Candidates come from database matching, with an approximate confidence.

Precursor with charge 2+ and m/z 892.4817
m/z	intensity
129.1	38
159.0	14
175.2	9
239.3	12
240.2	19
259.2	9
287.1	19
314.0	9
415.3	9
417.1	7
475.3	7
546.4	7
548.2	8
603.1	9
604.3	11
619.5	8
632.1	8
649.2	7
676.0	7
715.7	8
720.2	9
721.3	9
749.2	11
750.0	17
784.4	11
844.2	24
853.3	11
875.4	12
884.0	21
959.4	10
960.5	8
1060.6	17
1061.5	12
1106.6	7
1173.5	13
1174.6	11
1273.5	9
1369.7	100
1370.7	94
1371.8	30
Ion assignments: y1 +R at 175.2; y3 +LE at 417.1; y4 +E at 546.4; y7 +VQA at 844.2; y8 +D at 959.4; y9 +T at 1060.6; y10 +L at 1173.5; y12 +PV at 1369.7; b2 +TG at 159.0; b3 +Q at 287.1; b4 +K at 415.3; a3 at 259.2; y8+i at 960.5; y9+i at 1061.5; y10+i at 1174.6; y12+i at 1370.7
Top candidate: TGQKPVLTDVQAELER - 0.99
Molecular formula: C76H130N22O27 | Monoisotopic mass: 1782.9476 Da | Bonds covered: 10 of 15 | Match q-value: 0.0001 | Precursor neutral mass: 1782.949 Da | Order taken from the database: T1-G2, P5-V6, V10-A12, L14-E15

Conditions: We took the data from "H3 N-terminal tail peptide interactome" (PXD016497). The biological source of the sample is Xenopus laevis. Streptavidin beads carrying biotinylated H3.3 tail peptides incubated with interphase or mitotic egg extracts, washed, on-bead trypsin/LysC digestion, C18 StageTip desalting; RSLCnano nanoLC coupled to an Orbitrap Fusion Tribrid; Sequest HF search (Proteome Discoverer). Sample conditions: material: egg extract; extract: biotinylated H3.3 N-terminal tail peptide pull-down, streptavidin beads. Digestion of the proteins employed trypsin. The spectra were recorded with HCD fragmentation. MS2 resolution: low (0.5 m/z tolerance).